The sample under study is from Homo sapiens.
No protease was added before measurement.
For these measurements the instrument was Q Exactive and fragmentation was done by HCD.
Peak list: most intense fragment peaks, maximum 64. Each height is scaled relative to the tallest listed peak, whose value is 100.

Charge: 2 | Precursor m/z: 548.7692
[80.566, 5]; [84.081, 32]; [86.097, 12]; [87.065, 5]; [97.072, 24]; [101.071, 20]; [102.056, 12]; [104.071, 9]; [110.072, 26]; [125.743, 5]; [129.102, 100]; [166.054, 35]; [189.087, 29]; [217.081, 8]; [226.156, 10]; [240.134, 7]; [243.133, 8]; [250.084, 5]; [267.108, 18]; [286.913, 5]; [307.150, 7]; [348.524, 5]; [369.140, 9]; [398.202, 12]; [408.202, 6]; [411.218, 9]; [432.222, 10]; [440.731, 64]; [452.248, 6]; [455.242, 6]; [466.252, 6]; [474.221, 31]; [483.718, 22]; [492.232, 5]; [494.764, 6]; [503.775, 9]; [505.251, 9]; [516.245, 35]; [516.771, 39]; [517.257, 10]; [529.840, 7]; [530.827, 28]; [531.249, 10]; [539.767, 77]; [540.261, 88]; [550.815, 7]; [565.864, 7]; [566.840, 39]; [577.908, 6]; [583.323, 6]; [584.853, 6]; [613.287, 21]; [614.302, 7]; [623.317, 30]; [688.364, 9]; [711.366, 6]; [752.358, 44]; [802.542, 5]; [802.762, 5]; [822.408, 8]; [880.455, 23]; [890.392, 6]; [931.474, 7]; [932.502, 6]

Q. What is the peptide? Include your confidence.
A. SEKETRSIM(+15.99) [99%]

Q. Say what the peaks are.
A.
84.081,Imm-K-NH3
86.097,Imm-L/I
102.056,Imm-E
166.054,y1
189.087,a2
217.081,b2
432.222,y7-NH3 2+
440.731,y7 2+
466.252,b8 2+
474.221,b4
505.251,y8 2+
516.771,parent-CH4SO 2+
539.767,parent-H2O 2+
540.261,parent-NH3 2+
623.317,y5
688.364,y6-CH4SO
752.358,y6
880.455,y7
931.474,b8

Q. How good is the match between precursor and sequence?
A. Theory gives m/z 548.7688; the error is then +0.7 ppm.

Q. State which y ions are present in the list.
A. y1, y5, y6, y7 and y8.

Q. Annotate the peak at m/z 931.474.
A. m/z 931.474 is due to b8, that is, the first 8 residues (SEKETRSI), charge 1+.